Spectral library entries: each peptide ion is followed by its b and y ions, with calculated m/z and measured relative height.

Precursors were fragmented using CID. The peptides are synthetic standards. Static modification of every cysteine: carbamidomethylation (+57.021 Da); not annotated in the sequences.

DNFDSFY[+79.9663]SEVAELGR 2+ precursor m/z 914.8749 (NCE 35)
345.224 40 y3
377.146 8 b3
430.727 2 y8²⁺
474.267 49 y4
492.173 9 b4
545.304 100 y5
552.242 3 y9²⁺
579.205 12 b5
625.776 3 y10²⁺
644.373 46 y6
669.292 7 y11²⁺
726.273 17 b6
726.806 13 y12²⁺
773.415 23 y7
800.340 54 y13²⁺
857.361 21 y14²⁺
860.447 66 y8
969.303 14 b7
1056.335 6 b8
1103.477 47 y9
1185.377 15 b9
1250.545 38 y10
1284.446 47 b10
1337.577 56 y11
1355.483 30 b11
1452.604 20 y12
1484.525 29 b12
1597.609 29 b13
1599.673 7 y13
1654.631 3 b14

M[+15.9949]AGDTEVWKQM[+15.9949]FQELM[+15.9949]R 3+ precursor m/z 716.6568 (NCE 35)
219.080 3 b2
276.101 3 b3
391.128 6 b4
420.208 2 y6²⁺
435.238 6 y3
492.176 5 b5
493.725 3 y7²⁺
557.755 6 y8²⁺
564.281 8 y4
581.763 3 b10²⁺
621.218 5 b6
621.802 32 y9²⁺
655.281 6 b11²⁺
692.340 16 y5
764.376 26 y11²⁺
792.845 3 b13²⁺
828.897 23 y12²⁺
839.408 15 y6
857.366 3 b14²⁺
879.421 35 y13²⁺
906.366 10 b8
913.908 3 b15²⁺
936.935 23 y14²⁺
965.445 100 y15²⁺
986.443 6 y7
987.426 6 b16²⁺
1000.964 18 y16²⁺
1034.461 3 b9
1114.502 6 y8

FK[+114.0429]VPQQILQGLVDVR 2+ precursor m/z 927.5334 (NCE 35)
274.187 6 y2
389.214 5 y3
390.214 13 b2
488.283 4 y4
489.282 44 b3
601.367 3 y5
634.870 3 y11²⁺
658.388 16 y6
683.396 4 y12²⁺
683.896 3 b11²⁺
714.393 3 b5
733.430 9 b12²⁺
786.447 8 y7
842.452 7 b6
853.999 3 y14²⁺
899.531 21 y8
955.536 8 b7
1012.615 6 y9
1068.620 6 b8
1140.674 5 y10
1196.679 9 b9
1253.700 1 b10
1268.732 2 y11
1365.785 100 y12
1366.784 55 b11
1464.853 16 y13
1465.853 15 b12
1580.880 10 b13
1679.948 3 b14

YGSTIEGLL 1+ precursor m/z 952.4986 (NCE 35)
409.172 4 b4
431.250 13 y4
522.256 15 b5
544.334 19 y5
645.382 4 y6
651.298 51 b6
708.320 15 b7
789.435 13 y8
821.404 100 b8

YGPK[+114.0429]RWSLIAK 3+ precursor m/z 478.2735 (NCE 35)
147.113 3 y1
218.150 4 y2
221.092 10 b2
331.234 2 y3
358.696 3 b5²⁺
437.269 13 y7²⁺
444.318 8 y4
451.735 4 b6²⁺
495.251 3 b7²⁺
531.350 7 y5
551.793 12 b8²⁺
558.338 6 y8²⁺
560.283 3 b4
606.864 78 y9²⁺
608.335 13 b9²⁺
635.375 100 y10²⁺
643.854 26 b10²⁺
716.384 1 b5
717.429 5 y6

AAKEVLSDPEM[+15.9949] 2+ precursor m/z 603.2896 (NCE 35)
271.176 2 b3
295.096 2 y2
392.149 65 y3
400.219 5 b4
456.245 3 b9²⁺
499.287 40 b5
507.176 61 y4
520.767 2 b10²⁺
532.252 6 y9²⁺
567.771 7 y10²⁺
594.208 100 y5
612.372 69 b6
699.404 59 b7
707.292 46 y6
806.360 6 y7
814.430 63 b8
911.483 1 b9
935.403 7 y8
1040.526 16 b10
1063.498 2 y9

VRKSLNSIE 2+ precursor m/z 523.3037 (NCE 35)
256.177 8 b2
261.145 11 y2
348.177 3 y3
349.719 8 b6²⁺
384.272 25 b3
393.235 10 b7²⁺
395.719 1 y7²⁺
449.777 100 b8²⁺
462.219 3 y4
471.304 7 b4
473.769 3 y8²⁺
584.388 12 b5
662.336 4 y6
698.431 25 b6
785.463 10 b7
790.430 6 y7
898.547 8 b8

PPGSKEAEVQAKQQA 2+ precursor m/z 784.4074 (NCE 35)
252.134 1 b3
339.166 4 b4
346.172 4 y3
398.695 3 b8²⁺
467.261 6 b5
474.267 9 y4
545.304 12 y5
547.777 4 b11²⁺
551.280 3 y10²⁺
596.304 7 b6
611.825 22 b12²⁺
615.328 16 y11²⁺
658.844 6 y12²⁺
667.341 35 b7
673.363 10 y6
675.854 58 b13²⁺
687.355 13 y13²⁺
735.881 36 y14²⁺
739.884 100 b14²⁺
772.431 20 y7
796.384 9 b8
895.452 23 b9
901.474 6 y8
972.511 13 y9
1023.511 28 b10
1094.548 22 b11
1101.553 4 y10
1222.643 35 b12
1229.648 6 y11
1350.701 6 b13